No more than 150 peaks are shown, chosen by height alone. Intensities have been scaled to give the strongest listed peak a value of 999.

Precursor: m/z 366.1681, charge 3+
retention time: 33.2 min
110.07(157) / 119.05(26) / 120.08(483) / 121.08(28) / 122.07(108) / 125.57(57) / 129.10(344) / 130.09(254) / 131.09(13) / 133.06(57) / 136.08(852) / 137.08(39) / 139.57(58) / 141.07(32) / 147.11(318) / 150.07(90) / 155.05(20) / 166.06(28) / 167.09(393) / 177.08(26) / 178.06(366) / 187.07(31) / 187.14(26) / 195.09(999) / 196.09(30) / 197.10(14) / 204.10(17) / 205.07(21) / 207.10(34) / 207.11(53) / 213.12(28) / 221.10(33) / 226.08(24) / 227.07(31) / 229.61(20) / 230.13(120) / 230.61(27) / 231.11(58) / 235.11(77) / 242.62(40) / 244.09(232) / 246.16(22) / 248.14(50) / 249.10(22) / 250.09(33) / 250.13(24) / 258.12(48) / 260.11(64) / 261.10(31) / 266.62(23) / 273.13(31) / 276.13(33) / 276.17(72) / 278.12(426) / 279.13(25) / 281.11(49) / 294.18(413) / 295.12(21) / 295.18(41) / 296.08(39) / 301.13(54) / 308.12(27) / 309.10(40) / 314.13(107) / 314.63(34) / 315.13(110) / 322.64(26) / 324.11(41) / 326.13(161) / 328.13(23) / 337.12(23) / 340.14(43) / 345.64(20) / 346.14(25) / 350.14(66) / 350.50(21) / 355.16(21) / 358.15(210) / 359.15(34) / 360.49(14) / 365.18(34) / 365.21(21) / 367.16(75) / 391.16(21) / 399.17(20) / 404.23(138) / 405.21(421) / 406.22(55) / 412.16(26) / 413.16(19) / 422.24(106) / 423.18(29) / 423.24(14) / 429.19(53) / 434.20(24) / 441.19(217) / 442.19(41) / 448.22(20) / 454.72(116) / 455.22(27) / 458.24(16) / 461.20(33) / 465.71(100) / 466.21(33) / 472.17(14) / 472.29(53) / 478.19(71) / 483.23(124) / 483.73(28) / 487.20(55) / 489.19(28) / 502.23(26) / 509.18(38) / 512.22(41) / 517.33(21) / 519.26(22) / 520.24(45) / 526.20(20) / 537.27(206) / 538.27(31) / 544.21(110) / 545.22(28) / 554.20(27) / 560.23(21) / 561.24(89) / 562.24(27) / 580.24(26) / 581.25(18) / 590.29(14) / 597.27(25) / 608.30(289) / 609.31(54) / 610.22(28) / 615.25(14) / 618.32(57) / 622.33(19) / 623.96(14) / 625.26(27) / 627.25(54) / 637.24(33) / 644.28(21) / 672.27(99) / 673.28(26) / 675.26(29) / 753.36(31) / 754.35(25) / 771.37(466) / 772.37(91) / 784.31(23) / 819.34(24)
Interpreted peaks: 147.11 is y1; 294.18 is y2; 422.24 is y3; 537.27 is y4; 608.30 is y5; 771.37 is y6; 454.72 is y7(2+); 483.23 is y8(2+); 326.13 is b3; 489.19 is b4; 560.23 is b5; 675.26 is b6; 129.10 is y1-H2O; 130.09 is y1-NH3; 276.17 is y2-H2O; 404.23 is y3-H2O; 405.21 is y3-NH3; 519.26 is y4-H2O; 520.24 is y4-NH3; 590.29 is y5-H2O; 753.36 is y6-H2O; 754.35 is y6-NH3; 308.12 is b3-H2O; 461.20 is a4; 360.49 is p-NH3(3+); 167.09 is internal GH-CO; 187.07 is internal AD; 195.09 is internal GH; 207.11 is internal YA-CO; 235.11 is internal YA; 244.09 is internal DQ; 248.14 is internal QF-CO; 273.13 is internal HY-CO; 276.13 is internal QF; 301.13 is internal HY; 315.13 is internal ADQ; 350.14 is internal YAD; 358.15 is internal GHY; 391.16 is internal DQF; 429.19 is internal GHYA; 478.19 is internal YADQ; 487.20 is internal HYAD; 110.07 is immonium H; 120.08 is immonium F; 136.08 is immonium Y; 121.08 is immonium F 13C; 131.09 is y1-NH3 13C; 137.08 is immonium Y 13C; 196.09 is internal GH 13C; 295.18 is y2 13C; 359.15 is internal GHY 13C; 406.22 is y3-NH3 13C; 423.24 is y3 13C; 455.22 is y7(2+) 13C; 483.73 is y8(2+) 13C; 538.27 is y4 13C; 609.31 is y5 13C; 772.37 is y6 13C
Proposed peptide: MGHYADQFK
Posterior probability: 99%
Modifications: none
Calculated mass: 1095.4808 Da
Precursor error: +1.6 ppm
Protein match: Pancreatic lipase-related protein 2 (PNLIPRP2, P54317)
Location: 326-334
Residues whose order the peaks leave open: none

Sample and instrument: The biological source of the sample is Homo sapiens. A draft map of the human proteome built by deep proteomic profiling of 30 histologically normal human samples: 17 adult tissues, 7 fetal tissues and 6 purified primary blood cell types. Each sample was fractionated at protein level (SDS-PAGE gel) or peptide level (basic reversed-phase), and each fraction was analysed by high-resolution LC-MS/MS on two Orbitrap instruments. Experimental condition: clinical group: histologically normal; time: adult; material: pancreas; extract: basic reversed-phase peptide fractionation; method: basic reversed-phase fractionation, LTQ Orbitrap Elite; fraction: 01. Digestion of the proteins employed trypsin. The data were collected using HCD fragmentation.